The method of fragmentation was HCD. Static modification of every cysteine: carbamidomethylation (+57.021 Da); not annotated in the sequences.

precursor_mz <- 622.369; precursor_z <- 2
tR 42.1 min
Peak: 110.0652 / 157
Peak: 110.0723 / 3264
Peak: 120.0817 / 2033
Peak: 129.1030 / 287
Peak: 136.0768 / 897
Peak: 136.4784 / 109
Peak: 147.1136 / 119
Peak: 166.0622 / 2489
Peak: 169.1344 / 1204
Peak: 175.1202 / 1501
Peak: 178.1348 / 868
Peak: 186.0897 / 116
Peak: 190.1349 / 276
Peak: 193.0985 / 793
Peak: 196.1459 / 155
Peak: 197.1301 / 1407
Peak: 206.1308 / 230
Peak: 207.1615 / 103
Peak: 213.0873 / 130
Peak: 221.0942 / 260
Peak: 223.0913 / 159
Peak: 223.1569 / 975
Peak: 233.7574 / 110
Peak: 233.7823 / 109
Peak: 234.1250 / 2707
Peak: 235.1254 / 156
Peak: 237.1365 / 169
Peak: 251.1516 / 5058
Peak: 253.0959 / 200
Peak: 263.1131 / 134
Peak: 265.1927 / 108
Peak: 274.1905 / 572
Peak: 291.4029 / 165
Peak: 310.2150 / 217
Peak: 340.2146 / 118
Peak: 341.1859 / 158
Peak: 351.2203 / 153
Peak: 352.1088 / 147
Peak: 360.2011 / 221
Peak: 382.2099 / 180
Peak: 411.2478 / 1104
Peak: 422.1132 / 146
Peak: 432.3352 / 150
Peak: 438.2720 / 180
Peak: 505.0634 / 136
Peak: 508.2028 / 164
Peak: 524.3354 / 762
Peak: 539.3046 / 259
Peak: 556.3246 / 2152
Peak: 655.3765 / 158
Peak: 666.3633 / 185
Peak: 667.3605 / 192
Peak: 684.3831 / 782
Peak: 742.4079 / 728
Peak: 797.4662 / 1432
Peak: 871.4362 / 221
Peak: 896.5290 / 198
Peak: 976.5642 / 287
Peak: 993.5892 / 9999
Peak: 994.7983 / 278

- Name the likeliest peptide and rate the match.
  IHPVIQPVGQR
Estimated confidence: 99%

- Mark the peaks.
  175.1202 is y1; 360.2011 is y3; 556.3246 is y5; 684.3831 is y6; 797.4662 is y7; 896.5290 is y8; 993.5892 is y9; 251.1516 is b2; 667.3605 is y6-NH3; 976.5642 is y9-NH3; 223.1569 is a2; 169.1344 is int PV-CO; 186.0897 is int GQ; 197.1301 is int PV; 310.2150 is int PVI; 382.2099 is int QPVG; 438.2720 is int PVIQ; 110.0723 is immonium H

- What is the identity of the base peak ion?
  The ion observed at m/z 993.5892 is y9. It represents the last 9 residues (PVIQPVGQR), charge 1+.

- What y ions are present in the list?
  y1, y3, y5, y6, y7, y8 and y9.

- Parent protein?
  Raftlin-2 (RFTN2, Q52LD8), residues 79 to 89.